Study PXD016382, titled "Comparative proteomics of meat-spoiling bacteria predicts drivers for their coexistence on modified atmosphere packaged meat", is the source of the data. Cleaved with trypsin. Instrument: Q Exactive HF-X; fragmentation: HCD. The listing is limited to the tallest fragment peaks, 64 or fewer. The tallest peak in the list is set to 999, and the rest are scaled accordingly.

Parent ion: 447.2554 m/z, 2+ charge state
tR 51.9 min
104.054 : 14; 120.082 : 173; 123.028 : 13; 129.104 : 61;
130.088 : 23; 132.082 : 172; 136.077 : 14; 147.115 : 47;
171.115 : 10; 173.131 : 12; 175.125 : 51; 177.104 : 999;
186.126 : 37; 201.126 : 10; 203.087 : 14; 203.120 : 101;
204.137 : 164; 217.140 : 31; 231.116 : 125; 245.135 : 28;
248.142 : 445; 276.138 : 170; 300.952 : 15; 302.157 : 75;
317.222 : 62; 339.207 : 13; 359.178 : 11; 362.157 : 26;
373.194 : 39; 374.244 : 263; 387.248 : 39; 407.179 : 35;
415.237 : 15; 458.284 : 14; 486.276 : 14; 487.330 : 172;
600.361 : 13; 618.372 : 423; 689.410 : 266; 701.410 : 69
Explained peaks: 104.054 immonium M, 120.082 immonium F, 129.104 y1-H2O+, 130.088 y1-NH3+, 147.115 y1+, 171.115 internal-IG, 177.104 a1+, 186.126 y2-H2O+, 203.087 internal-AM, 204.137 y2+, 217.140 internal-MI-CO, 245.135 internal-MI, 248.142 a2+, 276.138 b2+, 302.157 internal-MIG, 317.222 y3+, 373.194 internal-AMIG, 374.244 y4+, 407.179 b3+, 487.330 y5+, 618.372 y6+, 689.410 y7+
Candidates:
#1 [Carbamidomethyl]-FAMIGLGK, probability 0.80
Precursor neutral mass: 892.496 Da